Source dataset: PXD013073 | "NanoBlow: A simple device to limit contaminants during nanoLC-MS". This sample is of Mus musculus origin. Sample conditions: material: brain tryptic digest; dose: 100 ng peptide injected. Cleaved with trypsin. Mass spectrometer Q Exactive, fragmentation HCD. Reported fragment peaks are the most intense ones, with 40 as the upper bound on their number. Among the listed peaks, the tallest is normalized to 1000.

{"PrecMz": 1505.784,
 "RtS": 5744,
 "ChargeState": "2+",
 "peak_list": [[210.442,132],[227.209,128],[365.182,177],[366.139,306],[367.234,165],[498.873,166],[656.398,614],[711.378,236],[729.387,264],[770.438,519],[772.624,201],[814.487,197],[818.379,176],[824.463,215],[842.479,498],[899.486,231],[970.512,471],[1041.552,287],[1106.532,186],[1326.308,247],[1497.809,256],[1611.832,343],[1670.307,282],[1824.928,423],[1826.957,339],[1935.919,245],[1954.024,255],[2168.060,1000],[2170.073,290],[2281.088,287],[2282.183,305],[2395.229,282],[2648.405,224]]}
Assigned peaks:
ion	m/z
y6	656.398
y7	770.438
y9	970.512
y10	1041.552
y14	1497.809
y15	1611.832
y18	1824.928
y22	2168.060
b7	729.387
b8	842.479
b9	899.486
b7-18	711.378
b8-18	824.463
int. GPVL	367.234
Best candidate: SFQGPVLIGSAQGGVNIEDVAAENPEAIVK as its M+1 isotope (confidence 85%)
Chemical formula: C132H213N35O45
Source protein: Succinate--CoA ligase [ADP-forming] subunit beta, mitochondrial (Sucla2, Q9Z2I9)
Location: 176-205
Protein's organism: Mus musculus
Observed mass: 3009.553 Da (M+1 peak)
Order not shown by the fragments: S1-L7, S10-Q12, G13-V15, I17-V20, A22-E23, P25-K30